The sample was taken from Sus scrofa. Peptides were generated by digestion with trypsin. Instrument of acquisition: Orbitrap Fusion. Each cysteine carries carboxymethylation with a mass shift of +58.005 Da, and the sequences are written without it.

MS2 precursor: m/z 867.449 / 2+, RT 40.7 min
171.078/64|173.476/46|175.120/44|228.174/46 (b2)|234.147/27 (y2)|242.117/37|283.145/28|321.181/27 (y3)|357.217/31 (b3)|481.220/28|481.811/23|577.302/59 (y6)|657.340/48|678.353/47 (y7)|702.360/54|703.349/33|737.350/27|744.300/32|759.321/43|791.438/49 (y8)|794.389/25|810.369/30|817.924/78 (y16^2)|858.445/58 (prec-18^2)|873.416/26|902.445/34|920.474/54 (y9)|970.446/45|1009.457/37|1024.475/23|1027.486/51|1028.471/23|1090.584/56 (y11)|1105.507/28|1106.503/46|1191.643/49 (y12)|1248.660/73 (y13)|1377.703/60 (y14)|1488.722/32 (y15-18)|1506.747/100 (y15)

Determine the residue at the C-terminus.
K (lysine).

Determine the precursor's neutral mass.
With 1.00728 as the proton mass, (m/z − 1.00728) × 2 = 1732.883 Da.

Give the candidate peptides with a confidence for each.
#1 VKEEGTGLELTGQASSK	99%

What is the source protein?
PZP alpha-2-macroglobulin like (PZP, A0A8D0PV72), residues 360 to 376; it is shared, with other genes numbering 37.

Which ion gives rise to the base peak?
Peak at m/z 1506.747, assigned y15: the last 15 residues (EEGTGLELTGQASSK), charge 1+.

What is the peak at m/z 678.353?
The peak at m/z 678.353 is the ion y7, which here means the last 7 residues (TGQASSK), charge 1+.

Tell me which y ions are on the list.
y2, y3, y6, y7, y8, y9, y11, y12, y13, y14, y15 and y16.